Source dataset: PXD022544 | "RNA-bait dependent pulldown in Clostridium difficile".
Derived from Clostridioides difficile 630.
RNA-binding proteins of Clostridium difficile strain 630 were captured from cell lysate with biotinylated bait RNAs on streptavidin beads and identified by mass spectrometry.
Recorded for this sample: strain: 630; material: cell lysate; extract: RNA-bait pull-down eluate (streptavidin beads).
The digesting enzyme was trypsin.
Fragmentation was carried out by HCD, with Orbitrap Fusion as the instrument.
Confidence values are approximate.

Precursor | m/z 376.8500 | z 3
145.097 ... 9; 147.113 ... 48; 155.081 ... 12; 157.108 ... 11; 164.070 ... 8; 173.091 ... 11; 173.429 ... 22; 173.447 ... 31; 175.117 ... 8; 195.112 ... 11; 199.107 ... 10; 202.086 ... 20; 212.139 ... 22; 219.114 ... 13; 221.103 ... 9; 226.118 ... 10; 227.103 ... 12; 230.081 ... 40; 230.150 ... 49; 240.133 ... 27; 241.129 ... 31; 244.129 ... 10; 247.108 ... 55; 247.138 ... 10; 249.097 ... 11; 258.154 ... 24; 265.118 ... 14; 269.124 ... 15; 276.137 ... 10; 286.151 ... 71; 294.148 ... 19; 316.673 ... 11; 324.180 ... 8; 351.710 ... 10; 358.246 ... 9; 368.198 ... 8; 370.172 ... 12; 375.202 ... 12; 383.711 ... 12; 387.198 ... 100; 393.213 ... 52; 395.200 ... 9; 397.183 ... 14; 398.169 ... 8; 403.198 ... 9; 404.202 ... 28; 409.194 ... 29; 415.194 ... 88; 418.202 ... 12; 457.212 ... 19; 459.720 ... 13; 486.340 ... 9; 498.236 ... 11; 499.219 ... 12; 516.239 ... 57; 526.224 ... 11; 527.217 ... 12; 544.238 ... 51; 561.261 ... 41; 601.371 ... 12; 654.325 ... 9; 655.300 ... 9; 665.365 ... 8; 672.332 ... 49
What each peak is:
147.113	y1
230.150	y2-CH4SO
258.154	a2
269.124	b2-NH3
276.137	y2-H2O
286.151	b2
294.148	y2
387.198	a3
393.213	y3-CH4SO
397.183	b3-H2O
398.169	b3-NH3
409.194	b6-H2O^2
415.194	b3
418.202	b6^2
457.212	y3
516.239	a4
526.224	b4-H2O
544.238	b4
654.325	b5-H2O
655.300	b5-NH3
672.332	b5
Peptide matches:
1. REEEKYM[Oxidation]K (prob. 99%)
Elemental formula: C47H77N13O17S; Backbone bonds with an ion: 6 of 7; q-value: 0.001; Precursor neutral mass: 1127.528 Da